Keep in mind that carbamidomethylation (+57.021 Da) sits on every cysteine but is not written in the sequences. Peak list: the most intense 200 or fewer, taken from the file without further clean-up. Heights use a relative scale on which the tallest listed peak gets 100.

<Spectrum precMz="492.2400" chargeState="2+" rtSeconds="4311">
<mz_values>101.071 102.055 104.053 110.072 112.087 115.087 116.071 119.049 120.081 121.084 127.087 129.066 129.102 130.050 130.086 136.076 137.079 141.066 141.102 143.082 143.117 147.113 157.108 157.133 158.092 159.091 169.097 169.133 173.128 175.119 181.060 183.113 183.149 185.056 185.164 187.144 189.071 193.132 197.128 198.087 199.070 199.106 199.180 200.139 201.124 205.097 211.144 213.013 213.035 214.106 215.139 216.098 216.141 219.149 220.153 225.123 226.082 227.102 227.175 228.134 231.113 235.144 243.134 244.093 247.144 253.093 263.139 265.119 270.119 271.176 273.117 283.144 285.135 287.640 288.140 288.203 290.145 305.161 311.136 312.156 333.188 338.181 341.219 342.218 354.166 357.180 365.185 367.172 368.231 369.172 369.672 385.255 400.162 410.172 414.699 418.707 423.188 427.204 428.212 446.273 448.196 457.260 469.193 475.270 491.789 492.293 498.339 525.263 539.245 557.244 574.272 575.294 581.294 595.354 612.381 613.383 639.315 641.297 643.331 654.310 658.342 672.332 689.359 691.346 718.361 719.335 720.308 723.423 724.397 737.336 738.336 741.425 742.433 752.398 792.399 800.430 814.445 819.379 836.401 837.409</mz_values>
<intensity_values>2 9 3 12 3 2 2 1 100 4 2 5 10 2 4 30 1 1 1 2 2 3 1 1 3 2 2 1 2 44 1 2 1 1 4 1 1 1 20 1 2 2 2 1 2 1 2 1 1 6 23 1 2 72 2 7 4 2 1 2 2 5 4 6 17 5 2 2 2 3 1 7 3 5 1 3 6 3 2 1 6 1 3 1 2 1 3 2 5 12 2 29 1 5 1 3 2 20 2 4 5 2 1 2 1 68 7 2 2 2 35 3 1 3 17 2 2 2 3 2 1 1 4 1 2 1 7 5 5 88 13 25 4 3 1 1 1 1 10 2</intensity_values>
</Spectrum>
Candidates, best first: {"FVYFHDR": 0.99}
Modifications: none; Chemical formula: C48H62N12O11; Precursor mass error: -0.7 ppm; Intensity explained: 56%; Backbone bonds with an ion: 6 of 6; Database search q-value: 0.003; Protein match: Long-chain fatty acid transport protein 2 (Slc27a2, O35488); Protein positions: 474-480; Termini: one end was not made by the enzyme; Order not shown by the fragments: none
Assigned peaks: 120.081 = F immonium | 737.336 = y5 | 219.149 = a2 | 175.119 = y1 | 574.272 = y4 | 136.076 = Y immonium | 427.204 = y3 | 247.144 = b2 | 738.336 = y5 isotope | 369.172 = y5^2+ | 110.072 = H immonium | 836.401 = y6 | 720.308 = y5-NH3 | 283.144 = internal YF-CO | 290.145 = y2 | 253.093 = internal HD | 235.144 = internal VY-CO | 448.196 = internal YFH | 287.640 = y4^2+ | 121.084 = F immonium isotope | 285.135 = internal FH | 158.092 = y1-NH3 | 418.707 = y6^2+ | 112.087 = R-NH3 immonium | 220.153 = a2 isotope | 837.409 = y6 isotope | 263.139 = internal VY | 557.244 = y4-NH3 | 428.212 = y3 isotope | 369.672 = y5^2+ isotope | 311.136 = internal YF | 273.117 = y2-NH3 | 819.379 = y6-NH3 | 288.140 = y4^2+ isotope | 400.162 = internal FHD | 157.108 = y1-H2O | 137.079 = Y immonium isotope

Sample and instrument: Source species: Mus musculus. The sample: genotype: wild type; material: kidney; extract: integral membrane fraction (carbonate-extracted); time: adult. The proteins had been digested by trypsin.